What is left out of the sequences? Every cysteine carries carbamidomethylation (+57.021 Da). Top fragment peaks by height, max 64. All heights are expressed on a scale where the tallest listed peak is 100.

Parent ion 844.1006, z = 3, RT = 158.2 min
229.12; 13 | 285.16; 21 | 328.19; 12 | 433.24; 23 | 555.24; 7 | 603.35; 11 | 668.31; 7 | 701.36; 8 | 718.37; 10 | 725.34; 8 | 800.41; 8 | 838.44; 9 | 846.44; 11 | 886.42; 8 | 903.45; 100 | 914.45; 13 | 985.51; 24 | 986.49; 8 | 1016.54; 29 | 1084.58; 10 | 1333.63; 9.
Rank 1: AVNPDEVLFVIDAMIGQDAVNTAK
Estimated probability: 99%
Modifications: none | Share of listed intensity explained: 88% | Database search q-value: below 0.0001 | Source protein: Signal recognition particle protein (ffh, A0AAD3ZZP9) | Order not fixed by the main ion series: A1-N3, P4-V7, D12-M14, A19-V20, N21-K24
Peak assignments:
903.45 y9
1016.54 y10
985.51 b9
433.24 y4
285.16 b3
229.12 int. EV
328.19 int. VID
603.35 y6
846.44 y8
1084.58 b10
718.37 y7
838.44 b8
1333.63 y13
701.36 y7-NH3
886.42 y9-NH3
725.34 b7

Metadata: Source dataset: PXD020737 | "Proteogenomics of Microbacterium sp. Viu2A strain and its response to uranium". Sample source (organism): Microbacterium sp. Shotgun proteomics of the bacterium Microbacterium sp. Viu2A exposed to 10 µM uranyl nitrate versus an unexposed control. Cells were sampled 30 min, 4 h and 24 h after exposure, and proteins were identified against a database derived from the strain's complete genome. Recorded for this sample: strain: Viu2A. Proteolysis: trypsin. The spectra were recorded on Q Exactive HF.